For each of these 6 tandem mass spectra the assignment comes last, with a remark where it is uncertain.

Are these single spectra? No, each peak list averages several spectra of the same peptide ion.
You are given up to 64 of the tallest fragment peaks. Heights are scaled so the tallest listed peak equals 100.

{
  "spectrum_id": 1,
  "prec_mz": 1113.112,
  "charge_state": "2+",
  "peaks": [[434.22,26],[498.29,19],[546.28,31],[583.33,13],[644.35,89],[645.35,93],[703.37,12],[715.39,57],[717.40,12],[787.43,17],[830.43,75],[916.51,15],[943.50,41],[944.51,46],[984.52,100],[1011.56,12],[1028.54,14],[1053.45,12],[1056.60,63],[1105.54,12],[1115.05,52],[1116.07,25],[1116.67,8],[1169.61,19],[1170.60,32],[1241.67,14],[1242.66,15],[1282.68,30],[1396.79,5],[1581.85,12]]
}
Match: VAIFDVGQIIGQPTAAPITADK [0.90]
Modifications: none
Elemental formula: C101H165N25O31
Theoretical neutral mass: 2224.2103 Da
Explained intensity: 73%
Bond coverage: 9 of 21
Order taken from the database: V1-D5, G7-Q8, G11-Q12, P13-A15, P17-I18, T19-K22
Ions assigned: {"434.22": "y4", "644.35": "y6", "715.39": "y7", "984.52": "y10", "1169.61": "y12", "1282.68": "y13", "546.28": "b5", "645.35": "b6", "830.43": "b8", "943.50": "b9", "1056.60": "b10", "1241.67": "b12", "1581.85": "b16", "944.51": "b9 M+1", "1242.66": "b12 M+1"}

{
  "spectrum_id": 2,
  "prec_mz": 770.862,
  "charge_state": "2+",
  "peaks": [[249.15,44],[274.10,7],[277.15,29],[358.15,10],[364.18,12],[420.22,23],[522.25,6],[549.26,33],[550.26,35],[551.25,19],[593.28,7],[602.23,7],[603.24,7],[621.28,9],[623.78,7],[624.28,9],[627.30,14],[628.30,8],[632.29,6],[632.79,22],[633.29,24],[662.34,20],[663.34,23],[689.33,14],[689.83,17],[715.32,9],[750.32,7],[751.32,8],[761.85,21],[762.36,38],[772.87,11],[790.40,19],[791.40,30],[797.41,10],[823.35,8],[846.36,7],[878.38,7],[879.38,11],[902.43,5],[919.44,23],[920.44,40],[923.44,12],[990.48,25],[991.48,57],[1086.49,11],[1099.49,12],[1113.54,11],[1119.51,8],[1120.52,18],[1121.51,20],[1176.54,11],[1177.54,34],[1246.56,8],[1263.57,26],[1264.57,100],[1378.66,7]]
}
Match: YLSGEAEQ(deam)IEWSK [0.99]
Modifications: deamidation on Q8
Elemental formula: C69H101N15O25
Theoretical neutral mass: 1539.7093 Da
Explained intensity: 69%
Bond coverage: 10 of 12
Order taken from the database: W11-K13
Ions assigned: {"420.22": "y3", "549.26": "y4", "662.34": "y5", "791.40": "y6", "920.44": "y7", "991.48": "y8", "1120.52": "y9", "1177.54": "y10", "1264.57": "y11", "632.79": "y11²⁺", "689.33": "y12²⁺", "277.15": "b2", "364.18": "b3", "550.26": "b5", "621.28": "b6", "750.32": "b7", "879.38": "b8", "1121.51": "b10", "902.43": "y7-H2O", "1246.56": "y11-H2O", "623.78": "y11-H2O²⁺", "624.28": "y11-NH3²⁺", "249.15": "a2", "593.28": "a6", "761.85": "parent-H2O²⁺", "762.36": "parent-NH3²⁺", "551.25": "b5 M+1", "633.29": "y11²⁺ M+1", "689.83": "y12²⁺ M+1"}

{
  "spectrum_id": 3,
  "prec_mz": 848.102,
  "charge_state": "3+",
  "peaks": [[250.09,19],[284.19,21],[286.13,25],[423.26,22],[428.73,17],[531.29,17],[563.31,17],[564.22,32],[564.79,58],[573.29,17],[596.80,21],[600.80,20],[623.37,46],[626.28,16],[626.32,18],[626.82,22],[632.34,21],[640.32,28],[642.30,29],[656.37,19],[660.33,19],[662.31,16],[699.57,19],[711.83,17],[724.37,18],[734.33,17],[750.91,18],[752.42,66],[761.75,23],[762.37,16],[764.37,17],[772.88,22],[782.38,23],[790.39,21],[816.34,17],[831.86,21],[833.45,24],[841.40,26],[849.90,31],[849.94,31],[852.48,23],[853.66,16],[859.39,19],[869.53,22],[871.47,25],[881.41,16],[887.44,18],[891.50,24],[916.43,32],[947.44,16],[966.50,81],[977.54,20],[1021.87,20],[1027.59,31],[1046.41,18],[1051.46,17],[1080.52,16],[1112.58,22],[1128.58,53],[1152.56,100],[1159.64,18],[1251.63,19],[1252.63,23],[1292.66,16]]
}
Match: VIADATSLTQAGYVGEDVESILYK [0.90]
Modifications: none
Elemental formula: C113H180N26O40
Theoretical neutral mass: 2541.2850 Da
Explained intensity: 32%
Bond coverage: 8 of 23
Order taken from the database: V1-A3, D4-G12, G15-E16, D17-V18, S20-I21, L22-K24
Ions assigned: {"423.26": "y3", "623.37": "y5", "752.42": "y6", "966.50": "y8", "1152.56": "y10", "1251.63": "y11", "626.32": "y11²⁺", "284.19": "b3", "1128.58": "b12", "833.45": "y7-H2O", "640.32": "b7-H2O", "626.82": "y11²⁺ M+1", "1252.63": "y11 M+1"}

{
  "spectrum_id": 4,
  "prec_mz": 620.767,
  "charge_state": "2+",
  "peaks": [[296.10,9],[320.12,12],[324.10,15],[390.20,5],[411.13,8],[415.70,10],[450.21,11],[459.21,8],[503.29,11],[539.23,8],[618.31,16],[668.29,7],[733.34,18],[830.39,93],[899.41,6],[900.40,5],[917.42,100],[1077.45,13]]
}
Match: YC(cam)SPDDLTNR [0.99]
Modifications: carbamidomethylation on C2
Elemental formula: C50H77N15O20S
Theoretical neutral mass: 1239.5190 Da
Explained intensity: 94%
Bond coverage: 7 of 9
Order taken from the database: T8-R10
Ions assigned: {"390.20": "y3", "503.29": "y4", "618.31": "y5", "733.34": "y6", "830.39": "y7", "415.70": "y7²⁺", "917.42": "y8", "459.21": "y8²⁺", "1077.45": "y9", "539.23": "y9²⁺", "324.10": "b2", "411.13": "b3", "899.41": "y8-H2O", "900.40": "y8-NH3", "450.21": "y8-H2O²⁺", "296.10": "a2"}

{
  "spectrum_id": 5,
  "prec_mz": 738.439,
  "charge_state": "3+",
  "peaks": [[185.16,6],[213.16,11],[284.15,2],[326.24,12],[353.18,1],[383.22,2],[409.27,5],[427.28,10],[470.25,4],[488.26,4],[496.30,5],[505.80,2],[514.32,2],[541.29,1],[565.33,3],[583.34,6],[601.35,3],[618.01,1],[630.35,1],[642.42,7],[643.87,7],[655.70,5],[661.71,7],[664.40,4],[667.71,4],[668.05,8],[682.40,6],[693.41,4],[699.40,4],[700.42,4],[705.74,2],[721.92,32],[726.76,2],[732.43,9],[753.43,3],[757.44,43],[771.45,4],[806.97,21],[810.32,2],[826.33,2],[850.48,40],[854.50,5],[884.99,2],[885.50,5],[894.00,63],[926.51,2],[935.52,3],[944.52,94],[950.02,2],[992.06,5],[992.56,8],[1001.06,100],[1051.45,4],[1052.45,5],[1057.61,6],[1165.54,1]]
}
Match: VILTSSVAGVYIRPDLLQLR [0.99]
Modifications: none
Elemental formula: C101H173N27O28
Theoretical neutral mass: 2212.2943 Da
Explained intensity: 82%
Bond coverage: 13 of 19
Order taken from the database: Y11-I12, P14-D15, L16-R20
Ions assigned: {"642.42": "y5", "854.50": "y7", "505.80": "y8²⁺", "643.87": "y10²⁺", "693.41": "y11²⁺", "721.92": "y12²⁺", "806.97": "y14²⁺", "850.48": "y15²⁺", "894.00": "y16²⁺", "944.52": "y17²⁺", "1001.06": "y18²⁺", "667.71": "y18³⁺", "1057.61": "y19²⁺", "213.16": "b2", "326.24": "b3", "427.28": "b4", "514.32": "b5", "601.35": "b6", "700.42": "b7", "771.45": "b8", "884.99": "y16-H2O²⁺", "935.52": "y17-H2O²⁺", "992.06": "y18-H2O²⁺", "409.27": "b4-H2O", "496.30": "b5-H2O", "583.34": "b6-H2O", "682.40": "b7-H2O", "753.43": "b8-H2O", "185.16": "a2", "732.43": "parent-H2O³⁺", "470.25": "int DLLQ", "668.05": "y18³⁺ M+1", "992.56": "y18-H2O²⁺ M+1"}

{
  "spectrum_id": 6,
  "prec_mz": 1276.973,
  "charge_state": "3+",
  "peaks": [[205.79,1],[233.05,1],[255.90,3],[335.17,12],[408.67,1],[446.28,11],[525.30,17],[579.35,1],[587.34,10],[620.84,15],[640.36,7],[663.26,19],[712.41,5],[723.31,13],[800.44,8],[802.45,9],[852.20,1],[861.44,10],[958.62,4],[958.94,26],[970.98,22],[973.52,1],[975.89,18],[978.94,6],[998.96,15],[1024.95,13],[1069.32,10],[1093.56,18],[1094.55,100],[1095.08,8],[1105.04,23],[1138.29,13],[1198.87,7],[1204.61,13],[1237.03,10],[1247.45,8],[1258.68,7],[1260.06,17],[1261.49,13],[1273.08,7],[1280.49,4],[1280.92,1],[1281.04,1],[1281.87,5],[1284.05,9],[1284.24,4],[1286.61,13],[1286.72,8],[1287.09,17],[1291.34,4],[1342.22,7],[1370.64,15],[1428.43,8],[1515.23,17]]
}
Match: VVLTSSAAAVTTRPQLQGDGHVLDEESWSDVEYLR [0.60]
Ions assigned: {"1024.95": "y17²⁺", "1286.61": "y22²⁺", "1515.23": "y26²⁺", "587.34": "b6", "800.44": "b9", "1095.08": "b22²⁺", "958.94": "y16-NH3²⁺", "640.36": "b7-H2O", "620.84": "b13-NH3²⁺", "1287.09": "y22²⁺ M+1"}

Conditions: Material from Zea mays was analysed. Fragmentation was done with CID.